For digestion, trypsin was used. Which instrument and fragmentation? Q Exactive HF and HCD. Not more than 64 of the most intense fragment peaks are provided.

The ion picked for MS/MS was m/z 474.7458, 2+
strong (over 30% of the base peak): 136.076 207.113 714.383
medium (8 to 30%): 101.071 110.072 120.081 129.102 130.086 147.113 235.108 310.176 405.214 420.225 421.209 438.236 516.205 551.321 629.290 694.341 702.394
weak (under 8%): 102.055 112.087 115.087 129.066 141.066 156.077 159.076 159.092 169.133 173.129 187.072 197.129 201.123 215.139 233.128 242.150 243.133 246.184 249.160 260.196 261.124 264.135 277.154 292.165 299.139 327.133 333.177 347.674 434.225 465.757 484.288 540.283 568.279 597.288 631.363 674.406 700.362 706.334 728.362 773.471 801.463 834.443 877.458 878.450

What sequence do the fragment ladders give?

The precursor appears at m/z 474.7458 with charge 2+; its neutral mass is 947.477 Da.

We read the y series from the C-terminus, starting from water plus a proton (19.018):
y1 147.113: +128.095 = K
y2 310.176: +163.063 = Y
y3 438.236: +128.060 = Q
y4 551.321: +113.085 = L/I
y5 714.383: +163.062 = Y
Last y -> MH+ (whole peptide): 234.10 = perhaps A + Y, or F + S, or H + P (order unknown)

Putting the steps together: {234.10}YLQYK. This is not a full sequence. Read L as L or I.

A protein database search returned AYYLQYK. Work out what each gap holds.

The gap of 234.10 is AY, calculated 234.100.
Total: 947.475 Da calculated, 947.477 Da from the precursor.

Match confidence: firm
What each peak is:
* 101.071 = immonium Q
* 129.102 = y1-H2O
* 130.086 = y1-NH3
* 136.076 = immonium Y
* 147.113 = y1
* 207.113 = a2
* 235.108 = b2
* 242.150 = internal LQ
* 249.160 = internal YL-CO
* 277.154 = internal YL
* 292.165 = y2-H2O
* 299.139 = internal YY-CO
* 310.176 = y2
* 327.133 = internal YY
* 405.214 = internal YLQ
* 420.225 = y3-H2O
* 421.209 = y3-NH3
* 438.236 = y3
* 551.321 = y4
* 568.279 = internal YYLQ
* 714.383 = y5